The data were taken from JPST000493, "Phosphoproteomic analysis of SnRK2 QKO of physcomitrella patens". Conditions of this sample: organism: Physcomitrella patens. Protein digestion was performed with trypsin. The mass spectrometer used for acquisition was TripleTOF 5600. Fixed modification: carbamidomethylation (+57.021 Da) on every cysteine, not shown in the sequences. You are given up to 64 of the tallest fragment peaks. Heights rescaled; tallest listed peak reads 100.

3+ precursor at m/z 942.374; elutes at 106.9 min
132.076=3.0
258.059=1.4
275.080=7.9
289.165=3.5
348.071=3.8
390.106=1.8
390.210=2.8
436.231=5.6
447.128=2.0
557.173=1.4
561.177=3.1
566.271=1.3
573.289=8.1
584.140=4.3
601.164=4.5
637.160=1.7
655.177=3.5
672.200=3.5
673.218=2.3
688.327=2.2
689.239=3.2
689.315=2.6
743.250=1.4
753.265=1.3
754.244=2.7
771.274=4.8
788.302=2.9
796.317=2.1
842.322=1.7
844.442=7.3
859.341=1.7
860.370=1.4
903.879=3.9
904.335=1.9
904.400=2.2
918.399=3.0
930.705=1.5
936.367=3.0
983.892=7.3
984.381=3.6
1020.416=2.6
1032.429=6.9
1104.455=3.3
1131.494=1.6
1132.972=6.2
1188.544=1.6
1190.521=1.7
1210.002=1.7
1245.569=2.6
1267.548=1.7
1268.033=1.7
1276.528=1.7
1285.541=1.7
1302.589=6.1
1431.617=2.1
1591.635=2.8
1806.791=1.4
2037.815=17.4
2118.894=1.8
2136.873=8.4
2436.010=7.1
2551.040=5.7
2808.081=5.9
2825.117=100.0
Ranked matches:
1. NCDGNGAVACSQCEGGGVNTEDHFGGR: 0.99
Formula: C108H165N39O45S3 | Monoisotopic mass: 2824.0984 Da | Matched intensity: 80% | Measured neutral mass: 2824.100 Da
Assigned peaks:
132.076=3.0 (?)
258.059=1.4 (b(2)-NH3)
275.080=7.9 (b(2))
289.165=3.5 (y(3))
348.071=3.8 (?)
390.106=1.8 (b(3))
390.210=2.8 (?)
436.231=5.6 (y(4))
447.128=2.0 (b(4))
557.173=1.4 (?)
561.177=3.1 (b(5))
566.271=1.3 (y(10)++)
573.289=8.1 (y(5))
584.140=4.3 (?)
601.164=4.5 (b(6)-NH3)
637.160=1.7 (?)
655.177=3.5 (?)
672.200=3.5 (b(7)-NH3)
673.218=2.3 (?)
688.327=2.2 (y(6))
689.239=3.2 (b(7))
689.315=2.6 (?)
743.250=1.4 (?)
753.265=1.3 (?)
754.244=2.7 (?)
771.274=4.8 (b(8)-NH3)
788.302=2.9 (b(8))
796.317=2.1 (y(15)++)
842.322=1.7 (b(9)-NH3)
844.442=7.3 (?)
859.341=1.7 (b(9))
860.370=1.4 (y(16)++)
903.879=3.9 (y(17)++)
904.335=1.9 (?)
904.400=2.2 (?)
918.399=3.0 (y(8))
930.705=1.5 (?)
936.367=3.0 (prec-H2O+++)
983.892=7.3 (y(18)++)
984.381=3.6 (?)
1020.416=2.6 (?)
1032.429=6.9 (y(9))
1104.455=3.3 (y(21)++)
1131.494=1.6 (?)
1132.972=6.2 (y(22)++)
1188.544=1.6 (y(11))
1190.521=1.7 (?)
1210.002=1.7 (y(24)-NH3++)
1245.569=2.6 (y(12))
1267.548=1.7 (?)
1268.033=1.7 (?)
1276.528=1.7 (?)
1285.541=1.7 (y(13)-NH3)
1302.589=6.1 (y(13))
1431.617=2.1 (y(14))
1591.635=2.8 (y(15))
1806.791=1.4 (?)
2037.815=17.4 (y(19))
2118.894=1.8 (y(20)-H2O)
2136.873=8.4 (y(20))
2436.010=7.1 (y(24))
2551.040=5.7 (y(25))
2808.081=5.9 (?)
2825.117=100.0 (prec)